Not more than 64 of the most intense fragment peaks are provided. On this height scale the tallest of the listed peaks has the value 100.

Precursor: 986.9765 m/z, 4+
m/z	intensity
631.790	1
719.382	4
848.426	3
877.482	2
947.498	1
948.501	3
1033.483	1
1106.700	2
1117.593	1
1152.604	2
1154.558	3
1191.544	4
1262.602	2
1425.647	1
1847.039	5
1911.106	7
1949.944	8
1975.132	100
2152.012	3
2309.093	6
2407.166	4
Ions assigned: y6 (719.38), y7 +E (848.43), y8 +V (947.50), y10 +GL (1117.59), y20 (2152.01), y22^2 +GV (1154.56), y23 +V (2407.17), b12 (1191.54), b13 +A (1262.60), b14 +Y (1425.65)
Suggested sequence: ALC[Carbamidomethyl]GFTEAAAQAAYLVGVSDPNSQAGQQGLVEPTQFAR with a sodium ion in place of a proton (+21.982 Da); the site is not settled
Confidence: tentative, 40%
Neutral mass: 3943.877 Da

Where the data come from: Sample source (organism): Homo sapiens. Recorded for this sample: material: kidney glomeruli (laser-microdissected, FFPE biopsy); clinical group: membranous nephropathy. Protease used: trypsin. Source instrument: Q Exactive.